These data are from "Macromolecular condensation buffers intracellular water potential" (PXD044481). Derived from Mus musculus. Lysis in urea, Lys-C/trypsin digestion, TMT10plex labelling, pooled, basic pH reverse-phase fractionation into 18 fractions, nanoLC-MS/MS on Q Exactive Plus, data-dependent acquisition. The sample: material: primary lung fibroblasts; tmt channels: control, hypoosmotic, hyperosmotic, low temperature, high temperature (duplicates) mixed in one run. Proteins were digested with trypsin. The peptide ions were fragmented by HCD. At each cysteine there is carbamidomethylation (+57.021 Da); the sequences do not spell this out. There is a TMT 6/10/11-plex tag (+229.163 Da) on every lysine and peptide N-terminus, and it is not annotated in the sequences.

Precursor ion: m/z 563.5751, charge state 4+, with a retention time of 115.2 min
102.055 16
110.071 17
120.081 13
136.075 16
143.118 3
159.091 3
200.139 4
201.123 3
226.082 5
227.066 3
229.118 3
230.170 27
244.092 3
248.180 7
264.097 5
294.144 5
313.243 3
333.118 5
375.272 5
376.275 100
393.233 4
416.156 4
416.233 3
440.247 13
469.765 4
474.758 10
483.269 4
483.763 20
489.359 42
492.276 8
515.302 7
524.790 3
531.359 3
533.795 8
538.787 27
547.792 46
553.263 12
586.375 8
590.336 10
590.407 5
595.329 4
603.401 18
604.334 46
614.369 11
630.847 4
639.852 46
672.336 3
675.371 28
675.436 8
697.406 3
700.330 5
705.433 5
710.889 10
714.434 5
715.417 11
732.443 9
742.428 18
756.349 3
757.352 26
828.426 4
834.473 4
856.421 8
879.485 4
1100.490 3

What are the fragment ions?
y(1) +K = 376.275, y(2) +L = 489.359, y(3) +N = 603.401, y(4) +E = 732.443, b(2) +DA = 416.233, b(3) +V = 515.302, b(4) +V = 614.369, b(5) +Q = 742.428, b(6) +H = 879.485, b(6) 2+ = 440.247, b(7) 2+ +S = 483.763, b(8) 2+ +Q = 547.792, b(9) 2+ +L = 604.334, b(10) 2+ +A = 639.852, b(11) 2+ +A = 675.371, b(12) 2+ +A = 710.889, y(3)-NH3 = 586.375, y(4)-H2O = 714.434, y(4)-NH3 = 715.417, b(7)-H2O 2+ = 474.758, b(8)-H2O 2+ = 538.787, b(9)-H2O 2+ = 595.329, b(10)-H2O 2+ = 630.847, internal-VE-CO = 201.123, internal-EN-H2O = 226.082, internal-VE = 229.118, internal-EN = 244.092, immonium E = 102.055, immonium H = 110.071, tag ion = 230.170

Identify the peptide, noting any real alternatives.
1. DAVVQHSQLAAAVENLK	99%
Further peaks fit a co-eluting peptide: YCFGVEDTLK/3 at m/z 563.97, with b(2) = 553.263, y(3) = 590.407, b(3) = 700.330, y(4) = 705.433, b(4) = 757.352, y(5) = 834.473, b(5) = 856.421, b(7) = 1100.490